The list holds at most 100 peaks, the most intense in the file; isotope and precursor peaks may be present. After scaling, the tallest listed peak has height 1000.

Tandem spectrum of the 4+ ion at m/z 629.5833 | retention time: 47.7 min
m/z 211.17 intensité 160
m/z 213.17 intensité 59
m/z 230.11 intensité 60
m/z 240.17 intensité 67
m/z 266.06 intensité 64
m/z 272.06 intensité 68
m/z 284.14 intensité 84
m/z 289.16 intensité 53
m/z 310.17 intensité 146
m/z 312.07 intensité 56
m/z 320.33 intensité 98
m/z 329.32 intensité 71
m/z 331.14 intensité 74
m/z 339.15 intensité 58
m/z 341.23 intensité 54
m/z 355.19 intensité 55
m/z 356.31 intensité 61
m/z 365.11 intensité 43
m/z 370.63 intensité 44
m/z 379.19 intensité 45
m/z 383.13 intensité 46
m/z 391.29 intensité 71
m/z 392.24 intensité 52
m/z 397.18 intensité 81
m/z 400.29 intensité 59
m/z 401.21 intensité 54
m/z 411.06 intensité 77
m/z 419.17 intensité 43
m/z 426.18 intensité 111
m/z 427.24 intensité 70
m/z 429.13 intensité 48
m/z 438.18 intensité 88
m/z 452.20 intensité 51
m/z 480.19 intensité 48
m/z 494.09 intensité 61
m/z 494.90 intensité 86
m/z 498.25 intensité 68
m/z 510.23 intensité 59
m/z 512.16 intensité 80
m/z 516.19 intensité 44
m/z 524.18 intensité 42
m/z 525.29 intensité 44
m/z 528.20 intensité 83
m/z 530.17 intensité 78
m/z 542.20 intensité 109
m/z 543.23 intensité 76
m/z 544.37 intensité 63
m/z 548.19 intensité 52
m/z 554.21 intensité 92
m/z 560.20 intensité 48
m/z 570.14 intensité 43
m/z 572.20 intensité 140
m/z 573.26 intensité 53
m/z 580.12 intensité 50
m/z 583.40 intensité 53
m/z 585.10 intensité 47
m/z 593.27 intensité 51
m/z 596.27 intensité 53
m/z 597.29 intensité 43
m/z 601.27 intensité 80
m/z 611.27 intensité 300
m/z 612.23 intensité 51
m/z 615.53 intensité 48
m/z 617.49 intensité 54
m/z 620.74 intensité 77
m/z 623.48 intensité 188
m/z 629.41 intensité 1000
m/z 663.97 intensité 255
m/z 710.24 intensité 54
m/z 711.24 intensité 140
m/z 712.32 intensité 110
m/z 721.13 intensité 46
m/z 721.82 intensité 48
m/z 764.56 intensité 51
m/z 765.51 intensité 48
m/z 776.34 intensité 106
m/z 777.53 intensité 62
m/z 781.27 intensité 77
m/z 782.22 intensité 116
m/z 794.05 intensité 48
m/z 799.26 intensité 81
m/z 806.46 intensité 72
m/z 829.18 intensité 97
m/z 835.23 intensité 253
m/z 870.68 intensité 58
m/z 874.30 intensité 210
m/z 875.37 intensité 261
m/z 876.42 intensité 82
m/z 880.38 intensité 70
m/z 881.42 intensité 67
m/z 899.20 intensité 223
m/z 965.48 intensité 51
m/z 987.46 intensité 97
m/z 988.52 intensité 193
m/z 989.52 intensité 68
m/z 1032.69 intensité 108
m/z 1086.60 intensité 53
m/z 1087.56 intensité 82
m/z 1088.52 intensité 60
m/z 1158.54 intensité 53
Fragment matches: 272.06 y2; 548.19 y4; 1032.69 y8; 835.23 y15++; 870.68 y16++; 899.20 y17++; 572.20 b6; 776.34 b8; 617.49 b14++; 711.24 b21+++; 554.21 b6-H2O; 573.26 b6 iso1; 777.53 b8 iso1
Sequences that fit:
1. RAGLSSFGAGGSNAHIILEEYIPR, probability 99%
Modified residues: none
Calculated mass: 2514.2979 Da
Error: +2.5 ppm
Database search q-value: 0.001
Protein match: Polyketide synthase PksM (pksM, P40872)
Organism: Bacillus subtilis
Order taken from the database: R1-S6, G10-A14, H15-I16, I17-E20, P23-R24

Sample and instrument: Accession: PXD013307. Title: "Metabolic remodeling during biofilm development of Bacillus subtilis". The analysed material came from Bacillus subtilis subsp. subtilis NCIB 3610 = ATCC 6051 = DSM 10. The protein sample was treated with trypsin for digestion. Frag. method: HCD. Fragments were measured at unit resolution, so match them within 0.5 m/z.